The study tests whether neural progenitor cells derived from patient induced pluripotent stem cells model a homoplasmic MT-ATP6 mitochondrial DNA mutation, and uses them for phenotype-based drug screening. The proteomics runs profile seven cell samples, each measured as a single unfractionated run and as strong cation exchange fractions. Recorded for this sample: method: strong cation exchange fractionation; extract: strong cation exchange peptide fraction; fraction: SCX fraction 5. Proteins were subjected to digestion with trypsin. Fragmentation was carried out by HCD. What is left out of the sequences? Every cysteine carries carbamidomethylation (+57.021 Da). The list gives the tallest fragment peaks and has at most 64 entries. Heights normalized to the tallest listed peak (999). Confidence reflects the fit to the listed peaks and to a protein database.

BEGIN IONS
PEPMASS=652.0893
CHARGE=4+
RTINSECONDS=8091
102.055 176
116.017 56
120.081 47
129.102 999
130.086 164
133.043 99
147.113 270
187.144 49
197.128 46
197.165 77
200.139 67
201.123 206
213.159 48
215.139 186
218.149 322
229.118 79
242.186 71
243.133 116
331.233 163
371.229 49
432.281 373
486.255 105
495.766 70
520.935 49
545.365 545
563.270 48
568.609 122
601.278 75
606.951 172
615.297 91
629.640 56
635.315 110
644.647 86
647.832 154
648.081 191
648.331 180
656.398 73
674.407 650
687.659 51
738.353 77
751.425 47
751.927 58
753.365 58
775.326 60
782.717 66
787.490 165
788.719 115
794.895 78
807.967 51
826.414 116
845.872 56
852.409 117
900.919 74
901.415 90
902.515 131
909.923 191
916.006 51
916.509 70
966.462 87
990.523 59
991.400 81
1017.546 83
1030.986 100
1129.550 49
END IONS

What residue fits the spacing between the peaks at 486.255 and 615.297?
gap=129.042; residue=glutamate (E); residue mass=129.043

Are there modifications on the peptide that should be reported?
No, there is none to report.

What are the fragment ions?
y1 147.113
y2 218.149
y3 331.233
y4 432.281
y5 545.365
y6 674.407
y7 787.490
y8 902.515
y9 1017.546
y13++ 751.425
y14++ 807.967
y16++ 916.006
y20+++ 788.719
y21+++ 826.414
b2 242.186
b3 371.229
b4 486.255
b5 615.297
b6 775.326
b8 991.400
b12++ 738.353
b13++ 794.895
b14++ 852.409
b14+++ 568.609
b15++ 909.923
b15+++ 606.951
b16++ 966.462
b16+++ 644.647
b17++ 1030.986
b17+++ 687.659
y1-H2O 129.102
y1-NH3 130.086
y2-H2O 200.139
y2-NH3 201.123
y6-H2O 656.398
b15-H2O++ 900.919
b15-NH3++ 901.415
prec-NH3++++ 647.832
internal LT-CO 187.144
internal LT-H2O 197.128
internal LT 215.139
internal DI 229.118
internal LE 243.133
imm(E) 102.055
imm(C(cam)) 133.043
prec-NH3++++ isotope 648.081
prec-NH3++++ 2nd isotope 648.331
y13++ isotope 751.927
y16++ isotope 916.509

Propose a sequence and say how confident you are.
KLEDECSELKKDIDDLELTLAK, 99%

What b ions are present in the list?
b2, b3, b4, b5, b6, b8, b12, b13, b14, b15, b16 and b17.

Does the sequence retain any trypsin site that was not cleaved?
The count is 3, after K1, K10 and K11.